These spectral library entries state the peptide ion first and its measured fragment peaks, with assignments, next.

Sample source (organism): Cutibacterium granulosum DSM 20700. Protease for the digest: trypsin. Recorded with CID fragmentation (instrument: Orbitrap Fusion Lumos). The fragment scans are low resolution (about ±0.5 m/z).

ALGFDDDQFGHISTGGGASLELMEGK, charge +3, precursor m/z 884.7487
[320.24, 3862]
[333.16, 2002] [y3]
[338.06, 1520]
[504.27, 1538] [b5]
[515.46, 4133]
[577.43, 2303] [y5]
[603.58, 1404]
[678.26, 2405]
[706.29, 2632] [y6]
[707.51, 2419]
[716.48, 1882] [y15-H2O^2+ or b7-H2O]
[744.67, 1598]
[817.55, 1618]
[819.58, 2815] [y7]
[856.60, 2561]
[857.82, 1340]
[906.47, 3078] [y8]
[907.49, 1450] [y8 isotope]
[977.76, 1983] [y9]
[1017.59, 1848] [y20^2+ or y10-NH3]
[1034.89, 2136]
[1091.65, 4858] [y11]
[1092.56, 2529] [y11 isotope]
[1133.14, 5034]
[1148.61, 2622] [y12]
[1149.80, 2693]
[1160.84, 1987] [b23^2+]
[1207.30, 1377]
[1220.64, 1332]
[1234.84, 9999] [y24^2+]
[1235.76, 4284]
[1249.58, 1379] [y13]
[1250.70, 2187]
[1253.65, 2903] [b25^2+]
[1333.91, 1527]
[1337.74, 2434]
[1430.99, 7597]
[1431.92, 6796]
[1559.95, 2658]
[1561.17, 1537]
Conf.: 0.99